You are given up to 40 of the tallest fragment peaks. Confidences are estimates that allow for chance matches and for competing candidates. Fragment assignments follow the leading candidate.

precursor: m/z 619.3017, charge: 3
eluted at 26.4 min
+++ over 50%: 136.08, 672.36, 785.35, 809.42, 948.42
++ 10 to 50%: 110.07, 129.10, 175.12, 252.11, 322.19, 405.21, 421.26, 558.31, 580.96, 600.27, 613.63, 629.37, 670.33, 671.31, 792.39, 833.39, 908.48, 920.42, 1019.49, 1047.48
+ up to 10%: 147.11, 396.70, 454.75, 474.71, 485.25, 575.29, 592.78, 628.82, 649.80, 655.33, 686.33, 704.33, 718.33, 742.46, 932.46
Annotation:
| m/z | ion |
|---|---|
| 175.12 | y1 |
| 322.19 | y2 |
| 421.26 | y3 |
| 558.31 | y4 |
| 672.36 | y5 |
| 809.42 | y6 |
| 405.21 | y6++ |
| 908.48 | y7 |
| 454.75 | y7++ |
| 628.82 | y10++ |
| 686.33 | y11++ |
| 580.96 | y14+++ |
| 485.25 | b4 |
| 600.27 | b5 |
| 671.31 | b6 |
| 785.35 | b7 |
| 948.42 | b8 |
| 474.71 | b8++ |
| 1047.48 | b9 |
| 592.78 | b10++ |
| 649.80 | b11++ |
| 718.33 | b12++ |
| 655.33 | y5-NH3 |
| 792.39 | y6-NH3 |
| 396.70 | y6-NH3++ |
| 920.42 | a8 |
| 1019.49 | a9 |
| 613.63 | prec-NH3+++ |
| 252.11 | internal-HN |
| 110.07 | H immonium |
| 136.08 | Y immonium |
Putative peptide: DNRVDANYVHNHVFR, 99%
Chemical formula: C80H118N28O24
Error: -2.2 ppm
Bond coverage: 12 of 14
Precursor neutral mass: 1854.883 Da

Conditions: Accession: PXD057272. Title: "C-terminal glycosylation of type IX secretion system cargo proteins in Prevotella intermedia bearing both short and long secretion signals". Sample: Prevotella intermedia ATCC 25611 = DSM 20706. Sample conditions: strain: ATCC 25611; medium: brain-heart infusion and tryptic soy broth with hemin, vitamin K and cysteine; time: 24 h growth. The protease used was trypsin. The peptides were measured on Orbitrap Fusion Lumos.